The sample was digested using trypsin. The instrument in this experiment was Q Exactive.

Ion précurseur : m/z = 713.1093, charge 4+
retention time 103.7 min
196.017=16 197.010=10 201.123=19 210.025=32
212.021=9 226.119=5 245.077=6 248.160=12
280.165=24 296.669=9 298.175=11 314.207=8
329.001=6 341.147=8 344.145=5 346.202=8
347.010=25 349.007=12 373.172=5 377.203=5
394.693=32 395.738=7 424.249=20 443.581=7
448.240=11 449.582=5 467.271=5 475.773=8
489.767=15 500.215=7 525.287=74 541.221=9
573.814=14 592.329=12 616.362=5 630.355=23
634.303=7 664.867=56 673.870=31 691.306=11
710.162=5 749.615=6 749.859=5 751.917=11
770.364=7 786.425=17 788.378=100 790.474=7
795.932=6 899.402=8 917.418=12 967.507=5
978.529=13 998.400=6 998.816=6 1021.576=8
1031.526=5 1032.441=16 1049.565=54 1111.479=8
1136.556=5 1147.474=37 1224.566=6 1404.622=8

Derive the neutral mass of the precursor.
Taking the proton mass 1.00728 off the m/z and then multiplying by 4 gives 2848.408 Da.

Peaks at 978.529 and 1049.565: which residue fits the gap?
Gap: 71.036 | Match: alanine (A) | Residue mass: 71.037

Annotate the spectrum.
201.123  int(LS)
245.077  int(DE)
248.160  y2
280.165  int(PLS-H2O)
296.669  b5(2+)
298.175  int(PLS)
341.147  int(EPGG)
344.145  int(LDD)
346.202  b6(2+)
373.172  int(GSLD)
377.203  y3
394.693  y8(2+)
395.738  b7(2+)
424.249  b8(2+)
448.240  y4
449.582  b13(3+)
489.767  b9(2+)
525.287  b10(2+)
541.221  int(PGGEAE)
573.814  b11(2+)
592.329  b5
630.355  b12(2+)
634.303  y6
664.867  b13-H2O(2+)
673.870  b13(2+)
751.917  b15(2+)
770.364  y8-H2O
786.425  b16-H2O(2+)
788.378  y8
790.474  b7
899.402  y9-H2O
917.418  y9
978.529  b9
1021.576  a10
1031.526  b20(2+)
1032.441  y10
1049.565  b10
1147.474  y11
1404.622  y14

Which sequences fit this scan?
RLGQHVVGMAPLSVGSLDDEPGGEAETK [99%]

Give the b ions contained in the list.
b5, b6, b7, b8, b9, b10, b11, b12, b13, b15 and b20.